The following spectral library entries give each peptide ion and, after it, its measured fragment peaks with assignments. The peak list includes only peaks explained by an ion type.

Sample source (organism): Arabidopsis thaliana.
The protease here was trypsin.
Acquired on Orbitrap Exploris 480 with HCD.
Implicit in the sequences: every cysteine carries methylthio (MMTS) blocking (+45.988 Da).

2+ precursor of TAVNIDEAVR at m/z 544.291
145.098	44	a2
173.093	54	b2
175.120	14	y1
214.119	14	internal VN
244.166	100	a3
345.227	6	y3
474.269	18	y4
589.296	41	y5
702.380	30	y6
816.424	74	y7
915.492	37	y8
How sure: near certain

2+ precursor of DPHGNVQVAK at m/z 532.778
129.103	27	y1-H2O
130.087	15	y1-NH3
147.113	35	y1
185.093	8	a2
195.088	6	internal HG
200.140	5	y2-H2O
207.125	6	internal PH-CO
218.151	36	y2
228.135	5	internal VQ
235.120	23	internal PH
317.218	5	y3
332.138	7	b3-H2O
408.200	7	internal HGNV
426.739	100	y8^2
475.265	38	y9^2
505.253	6	internal PHGNV
633.314	13	internal PHGNVQ
658.389	9	y6
715.411	53	y7
748.340	9	b7
847.413	6	b8
852.470	16	y8
How sure: near certain

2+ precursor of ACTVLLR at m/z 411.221
175.119	30	y1
193.047	54	a2
221.042	21	b2
288.204	15	y2
401.288	96	y3
500.356	61	y4
601.404	100	y5
750.404	27	y6
How sure: near certain

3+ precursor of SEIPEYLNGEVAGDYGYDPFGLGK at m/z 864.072
120.081	11	Imm-F
129.102	11	y1-H2O
136.076	85	Imm-Y
147.113	8	y1
186.124	6	y2-H2O
189.088	25	a2
199.108	6	internal PE-CO
204.135	40	y2
217.083	84	b2
227.103	21	internal PE
244.093	11	internal AGD
301.115	6	internal NGE
302.151	12	internal PFG
317.220	7	y3
330.166	16	b3
336.120	9	internal GDY
374.241	21	y4
390.167	23	internal PEY
503.253	11	internal IPEY
521.311	8	y5
617.294	10	internal PEYLN
618.362	100	y6
719.327	10	b6
733.392	26	y7
832.413	6	b7
896.454	17	y8
953.475	53	y9
1116.534	18	y10
1132.523	11	b10
1231.581	10	b11
1288.590	27	y12
How sure: near certain